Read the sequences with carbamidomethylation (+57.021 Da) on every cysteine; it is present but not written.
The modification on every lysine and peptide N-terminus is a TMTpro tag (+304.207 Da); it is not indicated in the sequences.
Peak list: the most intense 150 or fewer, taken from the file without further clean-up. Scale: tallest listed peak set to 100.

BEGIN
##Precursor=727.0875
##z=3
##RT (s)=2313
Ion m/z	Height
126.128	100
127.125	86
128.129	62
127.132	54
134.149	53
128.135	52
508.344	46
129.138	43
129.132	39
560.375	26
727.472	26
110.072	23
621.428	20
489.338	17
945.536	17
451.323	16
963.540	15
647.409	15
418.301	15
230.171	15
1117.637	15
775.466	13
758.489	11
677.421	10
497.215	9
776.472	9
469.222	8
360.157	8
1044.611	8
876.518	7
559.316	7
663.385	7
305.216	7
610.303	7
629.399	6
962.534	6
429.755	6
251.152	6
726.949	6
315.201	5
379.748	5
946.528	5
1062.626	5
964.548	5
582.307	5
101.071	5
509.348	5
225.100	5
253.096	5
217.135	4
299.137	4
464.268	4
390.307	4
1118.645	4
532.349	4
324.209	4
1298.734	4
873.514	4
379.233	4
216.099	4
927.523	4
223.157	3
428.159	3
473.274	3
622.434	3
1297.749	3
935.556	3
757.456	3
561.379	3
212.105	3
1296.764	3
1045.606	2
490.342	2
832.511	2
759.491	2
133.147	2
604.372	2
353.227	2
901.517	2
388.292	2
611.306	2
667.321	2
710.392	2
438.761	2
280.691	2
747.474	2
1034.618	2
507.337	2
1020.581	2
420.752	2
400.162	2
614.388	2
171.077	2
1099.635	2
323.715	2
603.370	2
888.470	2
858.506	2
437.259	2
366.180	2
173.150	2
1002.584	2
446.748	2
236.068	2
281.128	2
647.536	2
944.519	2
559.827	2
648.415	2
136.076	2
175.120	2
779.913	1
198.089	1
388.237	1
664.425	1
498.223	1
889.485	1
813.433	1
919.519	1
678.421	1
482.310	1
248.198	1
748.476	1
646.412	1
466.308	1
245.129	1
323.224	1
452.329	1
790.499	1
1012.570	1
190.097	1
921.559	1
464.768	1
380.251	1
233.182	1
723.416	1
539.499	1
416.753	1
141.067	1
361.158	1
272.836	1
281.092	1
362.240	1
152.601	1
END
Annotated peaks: 451.32 [y1] | 508.34 [y2] | 621.43 [y3] | 758.49 [y4] | 379.75 [y4++] | 873.51 [y5] | 437.26 [y5++] | 1020.58 [y6] | 1117.64 [y7] | 418.30 [b1] | 489.34 [b2] | 560.38 [b3] | 647.41 [b4] | 775.47 [b5] | 876.52 [b6] | 963.54 [b7] | 1062.63 [b8] | 779.91 [b12++] | 1099.64 [y7-H2O] | 629.40 [b4-H2O] | 757.46 [b5-H2O] | 858.51 [b6-H2O] | 945.54 [b7-H2O] | 1044.61 [b8-H2O] | 390.31 [a1] | 747.47 [a5] | 935.56 [a7] | 1034.62 [a8] | 198.09 [int(SQ-H2O)] | 216.10 [int(SQ)] | 217.14 [int(PF-CO)] | 223.16 [int(HL-CO)] | 225.10 [int(DH-CO)] | 245.13 [int(PF)] | 251.15 [int(HL)] | 253.10 [int(DH)] | 360.16 [int(PFD)] | 366.18 [int(DHL)] | 400.16 [int(FDH)] | 497.22 [int(PFDH)] | 610.30 [int(PFDHL)] | 667.32 [int(PFDHLG)] | 101.07 [imm. Q] | 110.07 [imm. H] | 305.22 [intact tag] | 126.13 [tag reporter] | 127.13 [tag reporter] | 127.13 [tag reporter] | 128.13 [tag reporter] | 128.14 [tag reporter] | 129.13 [tag reporter] | 129.14 [tag reporter] | 133.15 [tag reporter] | 134.15 [tag reporter] | 361.16 [int(PFD) isotope] | 380.25 [y4++ isotope] | 452.33 [y1 isotope] | 490.34 [b2 isotope] | 498.22 [int(PFDH) isotope] | 509.35 [y2 isotope] | 561.38 [b3 isotope] | 611.31 [int(PFDHL) isotope] | 622.43 [y3 isotope] | 648.42 [b4 isotope] | 748.48 [a5 isotope] | 759.49 [y4 isotope] | 964.55 [b7 isotope] | 1045.61 [b8-H2O isotope] | 1118.65 [y7 isotope]
Leading candidate: LAASQTSVPFDHLGK [99%]
Modified residues: only the fixed ones
Chemical formula: C86[13C]14H161N21[15N]4O28
Calculated mass: 2178.2294 Da
Matched intensity: 80%
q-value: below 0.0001
Measured neutral mass: 2178.241 Da
Apparently also in the isolation window: GGIMLPEK (2+), giving 663.39 [b4] | 677.42 [y3] | 776.47 [b5] | 790.50 [y4]

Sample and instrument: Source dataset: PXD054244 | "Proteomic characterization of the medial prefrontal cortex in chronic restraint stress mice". The sample comes from Mus musculus. Conditions of this sample: material: medial prefrontal cortex. Digestion was done with trypsin. These spectra were measured on Orbitrap Fusion Lumos.